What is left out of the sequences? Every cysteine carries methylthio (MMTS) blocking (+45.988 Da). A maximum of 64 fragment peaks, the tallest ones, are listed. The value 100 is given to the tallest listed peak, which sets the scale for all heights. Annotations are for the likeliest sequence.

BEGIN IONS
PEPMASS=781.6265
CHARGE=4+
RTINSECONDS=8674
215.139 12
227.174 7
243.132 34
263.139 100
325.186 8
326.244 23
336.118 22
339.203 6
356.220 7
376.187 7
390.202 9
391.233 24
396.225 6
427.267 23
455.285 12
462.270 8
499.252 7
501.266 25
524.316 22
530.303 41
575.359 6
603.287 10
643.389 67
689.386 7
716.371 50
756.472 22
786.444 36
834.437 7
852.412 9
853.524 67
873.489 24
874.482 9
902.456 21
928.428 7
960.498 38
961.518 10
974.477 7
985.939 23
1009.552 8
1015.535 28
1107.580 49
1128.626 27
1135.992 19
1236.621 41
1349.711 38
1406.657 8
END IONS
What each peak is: 530.303 -> y4 | 643.389 -> y5 | 756.472 -> y6 | 853.524 -> y7 | 427.267 -> y7(2+) | 603.287 -> b5 | 716.371 -> b6 | 1009.552 -> b9 | 928.428 -> b16(2+) | 985.939 -> b17(2+) | 1135.992 -> b20(2+)
Suggested sequence: RPYGELPPVVTHNMCDDANDPILNQIR, 90%
Mods: only the fixed ones
Formula: C133H211N39O42S3
Error: +1.1 ppm
Bond coverage: 9 of 26
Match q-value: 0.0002
Source protein: Glycogen [starch] synthase isoform 1 (GSY1, P23337)
Protein positions: 434-460
Taxon: Saccharomyces cerevisiae
Precursor neutral mass: 3122.477 Da
Residues the ladder does not order: R1-E5, P7-V9, V10-D16, A18-D20, N24-R27

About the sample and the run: The sample was prepared from Saccharomyces cerevisiae. The sample: material: whole cell lysate, affinity pulldown eluate; medium: YPD; time: mid-exponential phase. Peptides were generated by digestion with trypsin. Instrument | Q Exactive.